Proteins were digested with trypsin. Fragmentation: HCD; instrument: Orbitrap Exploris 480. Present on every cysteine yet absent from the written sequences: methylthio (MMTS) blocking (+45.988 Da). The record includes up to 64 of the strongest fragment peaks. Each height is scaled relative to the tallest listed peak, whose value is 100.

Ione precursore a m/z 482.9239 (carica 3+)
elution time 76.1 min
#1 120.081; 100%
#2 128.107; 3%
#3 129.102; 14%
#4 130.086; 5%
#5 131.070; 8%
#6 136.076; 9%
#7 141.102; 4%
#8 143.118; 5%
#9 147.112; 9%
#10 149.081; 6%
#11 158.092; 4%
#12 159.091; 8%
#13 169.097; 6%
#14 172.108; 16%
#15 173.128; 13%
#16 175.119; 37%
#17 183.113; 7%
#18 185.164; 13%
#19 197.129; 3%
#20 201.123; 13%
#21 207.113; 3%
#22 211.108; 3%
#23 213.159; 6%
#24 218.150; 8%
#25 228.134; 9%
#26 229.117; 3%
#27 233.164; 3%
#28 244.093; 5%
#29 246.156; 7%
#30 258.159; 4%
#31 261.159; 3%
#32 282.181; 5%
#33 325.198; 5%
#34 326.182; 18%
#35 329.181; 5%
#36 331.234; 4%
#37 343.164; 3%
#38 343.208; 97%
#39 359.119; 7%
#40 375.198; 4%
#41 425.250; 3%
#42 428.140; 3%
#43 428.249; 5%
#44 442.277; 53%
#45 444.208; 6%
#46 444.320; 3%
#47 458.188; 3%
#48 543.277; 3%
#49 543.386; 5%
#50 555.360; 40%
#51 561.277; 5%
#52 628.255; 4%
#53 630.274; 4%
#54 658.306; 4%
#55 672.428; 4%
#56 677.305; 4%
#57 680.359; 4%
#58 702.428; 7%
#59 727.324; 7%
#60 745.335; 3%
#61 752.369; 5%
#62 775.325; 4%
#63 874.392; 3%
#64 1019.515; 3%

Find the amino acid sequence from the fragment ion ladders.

From precursor m/z 482.9239 and charge 3+, the neutral mass comes to 1445.750 Da.

y ions read from the C-terminal end; the starting point is water plus a proton (19.018):
y1 175.119: +156.101 = R
y2 246.156: +71.037 = A
y3 343.208: +97.052 = P
y4 442.277: +99.069 = V
y5 555.360: +113.083 = L/I
y6 702.428: +147.068 = F
y? 1019.515: +317.087 = a gap, not read here
MH+ - last y ion: 427.24 = a gap, not read here

b ions: N-terminus first, starting mass one proton (1.007):
b2 201.123: +200.116 = a gap that may be L/I + S, or T + V (this step gives no order)
b4 428.249: +227.126 = a gap that may be A + R, or L/I + N, or Q + V (this step gives no order)
b5 543.277: +115.028 = D
b6 658.306: +115.029 = D
b7 745.335: +87.029 = S

Together the steps give [200.116 Da][227.126 Da]DDSFLVPAR, with each open stretch written as its mass. L stands for leucine or isoleucine, which have the same mass.

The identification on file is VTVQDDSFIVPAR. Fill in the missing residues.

The gap of 200.116 is VT, calculated 200.116.
The gap of 227.126 is VQ, calculated 227.127.
The whole peptide comes to 1445.751 Da, against 1445.750 measured.

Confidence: 0.99
Peak assignments:
120.081,Imm-F
141.102,internal PA-CO
158.092,y1-NH3
169.097,internal PA
172.108,y3^2+
173.128,a2
175.119,y1
183.113,b2-H2O
185.164,internal IV-CO
197.129,internal VP
201.123,b2
213.159,internal IV
228.134,internal VQ
233.164,internal FI-CO
244.093,internal QD
246.156,y2
261.159,internal FI
282.181,b3-H2O
325.198,y3-H2O
326.182,y3-NH3
329.181,internal TVQ
343.208,y3
359.119,internal QDD
425.250,y4-NH3
428.249,b4
442.277,y4
444.208,internal TVQD
458.188,internal VQDD
543.277,b5
555.360,y5
658.306,b6
702.428,y6
727.324,b7-H2O
745.335,b7
874.392,b8-H2O
1019.515,y9